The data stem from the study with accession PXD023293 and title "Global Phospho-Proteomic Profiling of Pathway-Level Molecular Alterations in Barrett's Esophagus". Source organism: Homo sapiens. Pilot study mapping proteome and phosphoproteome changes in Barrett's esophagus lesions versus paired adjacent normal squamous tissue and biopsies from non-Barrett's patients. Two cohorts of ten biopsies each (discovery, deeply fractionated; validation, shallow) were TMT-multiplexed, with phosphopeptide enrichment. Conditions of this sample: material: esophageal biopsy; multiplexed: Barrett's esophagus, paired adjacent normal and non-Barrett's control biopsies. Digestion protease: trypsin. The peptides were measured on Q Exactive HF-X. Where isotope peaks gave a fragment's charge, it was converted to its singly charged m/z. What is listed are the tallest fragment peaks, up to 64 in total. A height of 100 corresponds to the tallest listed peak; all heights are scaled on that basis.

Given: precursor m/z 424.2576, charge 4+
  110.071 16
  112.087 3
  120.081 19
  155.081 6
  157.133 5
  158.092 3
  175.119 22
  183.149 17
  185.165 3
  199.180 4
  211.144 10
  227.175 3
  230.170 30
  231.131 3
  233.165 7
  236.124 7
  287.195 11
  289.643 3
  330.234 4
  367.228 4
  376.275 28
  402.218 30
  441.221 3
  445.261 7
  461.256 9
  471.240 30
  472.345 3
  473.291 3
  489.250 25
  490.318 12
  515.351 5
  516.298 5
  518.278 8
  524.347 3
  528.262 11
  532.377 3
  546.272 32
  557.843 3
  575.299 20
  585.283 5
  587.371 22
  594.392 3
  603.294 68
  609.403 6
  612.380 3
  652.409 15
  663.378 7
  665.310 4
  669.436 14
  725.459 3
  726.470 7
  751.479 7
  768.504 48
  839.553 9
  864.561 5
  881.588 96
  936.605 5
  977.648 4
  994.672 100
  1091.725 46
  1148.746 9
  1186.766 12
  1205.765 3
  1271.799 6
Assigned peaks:
- 175.119: y1 +R
- 532.377: y2 +K[+229.1629]
- 669.436: y3 +H
- 768.504: y4 +V
- 881.588: y5 +I
- 994.672: y6 +L
- 1091.725: y7 +P
- 1148.746: y8 +G
- 1205.765: y9 +G
- 287.195: b1 +[+229.1629]-G
- 402.218: b2 +D
- 489.250: b3 +S
- 546.272: b4 +G
- 603.294: b5 +G
- 158.092: y1-NH3
- 515.351: y2-NH3
- 652.409: y3-NH3
- 751.479: y4-NH3
- 864.561: y5-NH3
- 977.648: y6-NH3
- 471.240: b3-H2O
- 528.262: b4-H2O
- 585.283: b5-H2O
- 461.256: a3
- 518.278: a4
- 575.299: a5
- 155.081: internal GP
- 183.149: internal PL-CO
- 199.180: internal LI-CO
- 211.144: internal PL
- 227.175: internal LI
- 594.392: internal VHK[+229.1629]
- 110.071: H immonium
- 112.087: R-NH3 immonium
- 230.170: cleaved tag
Candidate peptides: {"[+229.1629]-GDSGGPLIVHK[+229.1629]R": "firm, 99%"}
Monoisotopic mass: 1693.0041 Da
Mass error: -1.6 ppm
Cleavages seen: 11 of 11
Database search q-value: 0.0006
Neutral mass: 1693.001 Da